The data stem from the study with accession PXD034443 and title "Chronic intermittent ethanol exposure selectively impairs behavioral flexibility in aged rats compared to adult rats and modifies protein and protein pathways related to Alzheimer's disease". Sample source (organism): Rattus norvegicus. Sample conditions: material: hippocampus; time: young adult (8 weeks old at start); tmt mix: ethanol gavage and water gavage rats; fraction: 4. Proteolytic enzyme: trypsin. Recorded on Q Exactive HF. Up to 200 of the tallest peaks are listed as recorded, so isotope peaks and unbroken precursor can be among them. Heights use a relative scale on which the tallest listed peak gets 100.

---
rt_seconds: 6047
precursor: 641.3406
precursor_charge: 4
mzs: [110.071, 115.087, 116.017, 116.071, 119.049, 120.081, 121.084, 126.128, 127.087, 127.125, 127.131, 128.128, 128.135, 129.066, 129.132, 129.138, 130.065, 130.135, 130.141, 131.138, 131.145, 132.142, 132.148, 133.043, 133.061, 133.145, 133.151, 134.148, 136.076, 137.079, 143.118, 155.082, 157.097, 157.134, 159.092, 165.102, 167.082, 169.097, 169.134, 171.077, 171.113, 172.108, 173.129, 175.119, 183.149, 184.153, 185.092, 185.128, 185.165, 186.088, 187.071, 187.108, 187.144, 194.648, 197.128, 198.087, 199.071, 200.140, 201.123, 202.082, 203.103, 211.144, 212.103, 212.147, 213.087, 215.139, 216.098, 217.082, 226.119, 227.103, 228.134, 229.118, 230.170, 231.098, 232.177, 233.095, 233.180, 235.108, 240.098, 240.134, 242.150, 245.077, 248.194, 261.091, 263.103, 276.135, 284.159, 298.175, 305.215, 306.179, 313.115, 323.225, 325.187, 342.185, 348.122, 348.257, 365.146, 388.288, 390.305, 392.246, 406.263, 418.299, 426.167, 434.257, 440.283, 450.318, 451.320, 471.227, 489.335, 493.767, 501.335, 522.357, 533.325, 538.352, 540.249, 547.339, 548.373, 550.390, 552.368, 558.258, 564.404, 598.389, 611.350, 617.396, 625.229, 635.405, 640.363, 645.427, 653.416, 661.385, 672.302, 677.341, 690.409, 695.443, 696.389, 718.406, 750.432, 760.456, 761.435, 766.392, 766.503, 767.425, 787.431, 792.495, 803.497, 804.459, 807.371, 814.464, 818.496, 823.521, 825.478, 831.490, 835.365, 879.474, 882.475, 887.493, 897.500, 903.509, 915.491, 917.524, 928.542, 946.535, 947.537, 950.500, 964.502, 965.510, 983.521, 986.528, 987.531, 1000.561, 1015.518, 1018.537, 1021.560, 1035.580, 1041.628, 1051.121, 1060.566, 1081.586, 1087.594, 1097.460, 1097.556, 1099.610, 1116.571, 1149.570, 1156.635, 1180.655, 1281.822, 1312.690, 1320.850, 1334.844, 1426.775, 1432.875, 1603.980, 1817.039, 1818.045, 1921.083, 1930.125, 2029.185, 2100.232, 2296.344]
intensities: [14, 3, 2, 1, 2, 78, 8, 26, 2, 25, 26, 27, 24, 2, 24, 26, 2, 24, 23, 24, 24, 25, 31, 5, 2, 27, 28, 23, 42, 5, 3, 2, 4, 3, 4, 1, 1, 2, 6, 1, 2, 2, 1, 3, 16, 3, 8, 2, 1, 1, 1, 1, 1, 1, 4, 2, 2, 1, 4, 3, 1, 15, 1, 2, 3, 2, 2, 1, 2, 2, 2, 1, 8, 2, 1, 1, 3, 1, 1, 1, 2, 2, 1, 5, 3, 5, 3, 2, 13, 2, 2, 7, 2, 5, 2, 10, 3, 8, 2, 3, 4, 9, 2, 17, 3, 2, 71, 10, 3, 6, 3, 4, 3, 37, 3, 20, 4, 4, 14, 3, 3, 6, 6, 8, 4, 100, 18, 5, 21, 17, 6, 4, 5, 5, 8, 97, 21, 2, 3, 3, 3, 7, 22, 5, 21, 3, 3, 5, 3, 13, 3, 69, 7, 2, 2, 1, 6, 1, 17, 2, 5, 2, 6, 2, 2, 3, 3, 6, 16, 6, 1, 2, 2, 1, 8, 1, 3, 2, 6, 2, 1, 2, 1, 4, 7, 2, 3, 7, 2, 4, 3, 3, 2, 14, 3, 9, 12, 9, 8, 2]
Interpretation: [TMTpro]-ELNGLPIMESNYFDPSK[TMTpro]
ID confidence: 99%
Precursor mass error: +0.0 ppm
Intensity explained: 68%
From protein: NADH dehydrogenase [ubiquinone] 1 beta subcomplex subunit 11, mitochondrial (Ndufb11, A6JZT7)
Taxon: Rattus norvegicus
Measured neutral mass: 2561.333 Da
Fragment annotation:
* 635.405 = y3
* 718.406 = b4
* 120.081 = immonium F
* 451.320 = y1
* 831.490 = b5
* 136.076 = immonium Y
* 538.352 = y2
* 132.148 = reporter ion
* 133.151 = reporter ion
* 128.128 = reporter ion
* 133.145 = reporter ion
* 127.131 = reporter ion
* 129.138 = reporter ion
* 126.128 = reporter ion
* 127.125 = reporter ion
* 132.142 = reporter ion
* 130.135 = reporter ion
* 131.145 = reporter ion
* 131.138 = reporter ion
* 128.135 = reporter ion
* 129.132 = reporter ion
* 134.148 = reporter ion
* 130.141 = reporter ion
* 803.497 = a5
* 750.432 = y4
* 547.339 = b2
* 434.257 = b1
* 661.385 = b3
* 183.149 = int. LP-28
* 211.144 = int. LP
* 305.215 = cleaved tag
* 471.227 = int. PIME
* 1041.628 = b7
* 185.092 = int. PS
* 121.084 = immonium F 13C
* 617.396 = y3-18
* 672.302 = int. PIMESN
* 897.500 = y5
* 814.464 = b5-17
* 342.185 = int. PIM
* 690.409 = a4
* 261.091 = int. ME
* 137.079 = immonium Y 13C
* 928.542 = b6
* 157.097 = int. PS-28
* 406.263 = a1
* 263.103 = int. FD
* 202.082 = int. SN
* 558.258 = int. PIMES
* 213.087 = int. DP
* 365.146 = int. SNY
* 1060.566 = y6
* 143.118 = int. GL-28
* 184.153 = int. LP-28 13C
* 228.134 = int. LN
* 348.122 = int. MES
* 212.147 = int. LP 13C
* 426.167 = int. YFD
* 199.071 = int. ES-18
* 171.113 = int. GL
* 167.082 = int. PS-18
* 200.140 = int. LN-28
* 217.082 = int. ES
* 233.095 = int. ME-28
* 235.108 = int. FD-28
Further peaks fit a co-eluting peptide: [TMTpro]-TSFFQALGITTK[TMTpro], 3+, precursor 641.38. Ions: y2 552.368, b3 640.363, y3 653.416, y4 766.503, b4 787.431, y5 823.521, b5 915.491, b6 986.528, b7 1099.610, b8 1156.635